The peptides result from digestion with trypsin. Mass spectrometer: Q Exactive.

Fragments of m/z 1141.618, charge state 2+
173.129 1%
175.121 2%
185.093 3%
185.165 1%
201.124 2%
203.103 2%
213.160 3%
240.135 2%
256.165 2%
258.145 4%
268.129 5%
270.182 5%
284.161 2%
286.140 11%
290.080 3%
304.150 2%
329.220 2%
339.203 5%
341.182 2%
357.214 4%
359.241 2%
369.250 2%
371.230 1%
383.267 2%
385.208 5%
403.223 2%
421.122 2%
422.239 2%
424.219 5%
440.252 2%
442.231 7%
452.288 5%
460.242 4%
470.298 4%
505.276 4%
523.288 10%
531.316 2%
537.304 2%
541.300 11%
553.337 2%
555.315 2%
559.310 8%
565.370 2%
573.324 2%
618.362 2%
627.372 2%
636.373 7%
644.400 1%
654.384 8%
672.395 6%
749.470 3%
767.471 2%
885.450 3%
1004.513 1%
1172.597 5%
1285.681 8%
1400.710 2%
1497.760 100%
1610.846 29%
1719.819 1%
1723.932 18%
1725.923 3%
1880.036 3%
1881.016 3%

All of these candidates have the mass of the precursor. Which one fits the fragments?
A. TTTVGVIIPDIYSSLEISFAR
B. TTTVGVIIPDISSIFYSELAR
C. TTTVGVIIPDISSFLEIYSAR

B fits best.

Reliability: secure
Ion assignments:
y(13)	1497.760
y(14)	1610.846
y(15)	1723.932
b(3)-H2O	286.140
b(6)-H2O	541.300
y(11)	1285.681
b(7)-H2O	654.384
b(6)	559.310
b(5)-H2O	442.231
b(7)	672.395
b(4)-H2O	385.208
int GVI	270.182
y(10)	1172.597
b(5)	460.242
int TVGV	357.214
int TVG	258.145
int VI	213.160
b(2)-H2O	185.093
y(17)	1880.036
y(7)	885.450
int VGVI	369.250
y(12)	1400.710
a(6)	531.316
int VGV	256.165
y(1)	175.121
b(8)-H2O	767.471
y(3)	359.241
int TVG-H2O	240.135
b(4)	403.223
b(3)	304.150
b(2)	203.103
int TV	201.124
int GVII	383.267
a(7)	644.400
int TV-CO	173.129
int VI-CO	185.165